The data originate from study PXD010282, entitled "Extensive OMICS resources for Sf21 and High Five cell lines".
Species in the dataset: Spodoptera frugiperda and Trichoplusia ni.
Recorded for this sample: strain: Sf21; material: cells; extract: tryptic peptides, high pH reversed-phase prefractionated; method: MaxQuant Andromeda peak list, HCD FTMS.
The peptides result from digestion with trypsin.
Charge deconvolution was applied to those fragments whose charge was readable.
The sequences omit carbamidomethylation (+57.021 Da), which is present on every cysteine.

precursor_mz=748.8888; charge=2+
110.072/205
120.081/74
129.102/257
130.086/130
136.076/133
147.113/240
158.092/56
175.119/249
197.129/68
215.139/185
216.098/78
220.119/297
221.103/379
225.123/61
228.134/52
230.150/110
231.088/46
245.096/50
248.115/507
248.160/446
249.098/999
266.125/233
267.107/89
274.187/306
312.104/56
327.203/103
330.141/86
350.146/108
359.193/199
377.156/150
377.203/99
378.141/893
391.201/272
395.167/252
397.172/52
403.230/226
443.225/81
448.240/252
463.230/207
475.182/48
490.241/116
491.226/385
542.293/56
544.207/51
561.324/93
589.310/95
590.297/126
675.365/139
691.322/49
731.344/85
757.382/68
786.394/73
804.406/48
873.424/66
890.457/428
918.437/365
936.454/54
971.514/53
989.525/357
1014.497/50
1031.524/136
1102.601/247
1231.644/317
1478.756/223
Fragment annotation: 147.11 is y1, 248.16 is y2, 377.20 is y3, 448.24 is y4, 561.32 is y5, 675.37 is y6, 890.46 is y8, 989.53 is y9, 1102.60 is y10, 1231.64 is y11, 266.13 is b2, 395.17 is b3, 936.45 is b8, 129.10 is y1-H2O, 130.09 is y1-NH3, 230.15 is y2-H2O, 359.19 is y3-H2O, 786.39 is y7-NH3, 873.42 is y8-NH3, 971.51 is y9-H2O, 248.12 is b2-H2O, 249.10 is b2-NH3, 377.16 is b3-H2O, 378.14 is b3-NH3, 490.24 is b4-H2O, 491.23 is b4-NH3, 589.31 is b5-H2O, 590.30 is b5-NH3, 804.41 is b7-H2O, 918.44 is b8-H2O, 1031.52 is b9-H2O, 216.10 is int(SQ), 228.13 is int(NL), 267.11 is int(HE), 330.14 is int(SQN), 443.23 is int(SQNL), 110.07 is imm(H)
Match: QHEIVSQNLAETK [99%]
Modifications: none; Elemental formula: C63H105N19O23; Calculated monoisotopic mass: 1495.7631 Da; Mass error: -0.0 ppm; Bond coverage: 10 of 12; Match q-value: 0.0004; Observed mass: 1495.763 Da